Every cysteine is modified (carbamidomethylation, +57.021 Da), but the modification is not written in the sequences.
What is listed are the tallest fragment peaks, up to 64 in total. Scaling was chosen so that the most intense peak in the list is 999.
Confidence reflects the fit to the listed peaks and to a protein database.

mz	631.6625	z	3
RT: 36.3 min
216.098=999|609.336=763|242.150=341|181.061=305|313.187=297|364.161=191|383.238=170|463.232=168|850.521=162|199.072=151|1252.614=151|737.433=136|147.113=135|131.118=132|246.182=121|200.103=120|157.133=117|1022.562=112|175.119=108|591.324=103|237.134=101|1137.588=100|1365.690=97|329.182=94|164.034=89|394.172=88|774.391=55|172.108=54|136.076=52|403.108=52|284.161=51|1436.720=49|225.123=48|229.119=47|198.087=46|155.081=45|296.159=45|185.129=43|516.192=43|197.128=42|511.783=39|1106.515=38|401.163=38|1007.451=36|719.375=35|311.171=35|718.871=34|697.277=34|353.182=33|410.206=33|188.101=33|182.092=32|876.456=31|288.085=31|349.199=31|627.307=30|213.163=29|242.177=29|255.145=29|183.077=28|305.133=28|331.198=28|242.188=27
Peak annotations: [(216.10, "b2"), (609.34, "y5"), (242.15, "int(QL)"), (313.19, "int(LQA)"), (364.16, "int(PEH)"), (383.24, "y3"), (463.23, "int(PEHV)"), (850.52, "y7"), (199.07, "b2-NH3"), (1252.61, "y11"), (737.43, "y6"), (147.11, "y1"), (246.18, "y2"), (200.10, "int(QA)"), (157.13, "int(AL-CO)"), (1022.56, "y9"), (591.32, "y5-H2O"), (237.13, "int(HV)"), (1137.59, "y10"), (1365.69, "y12"), (329.18, "b3"), (774.39, "y14-NH3(2+)"), (172.11, "int(QA-CO)"), (403.11, "int(DDGD)"), (1436.72, "y13"), (229.12, "int(LD)"), (198.09, "b2-H2O"), (185.13, "int(AL)"), (511.78, "y9(2+)"), (719.38, "y13(2+) M+1"), (311.17, "b3-H2O"), (718.87, "y13(2+)"), (188.10, "a2"), (288.09, "int(DDG)"), (242.19, "int(LK)")]
Proposed peptide: SQLQALDDGDLKPEHVK
Probability correct: 99%
Mods: none
Molecular formula: C81H133N23O29
Monoisotopic mass: 1891.9640 Da
Explained intensity: 77%
Bonds covered: 13 of 16
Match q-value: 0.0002
Residues the ladder does not order: S1-Q2, G9-D10, P13-E14

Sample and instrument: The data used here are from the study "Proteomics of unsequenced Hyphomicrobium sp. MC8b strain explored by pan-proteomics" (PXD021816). Sample origin: Hyphomicrobium sp. MC8b. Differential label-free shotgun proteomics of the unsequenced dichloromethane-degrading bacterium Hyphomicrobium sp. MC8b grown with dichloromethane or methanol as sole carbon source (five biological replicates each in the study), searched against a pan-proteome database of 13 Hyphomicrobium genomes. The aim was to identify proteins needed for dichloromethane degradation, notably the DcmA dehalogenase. Experimental condition: strain: MC8b; material: cells; medium: mineral minimal medium; time: exponential phase; genome: PRJEB40967. The sample was digested using trypsin. Spectra from Q Exactive HF.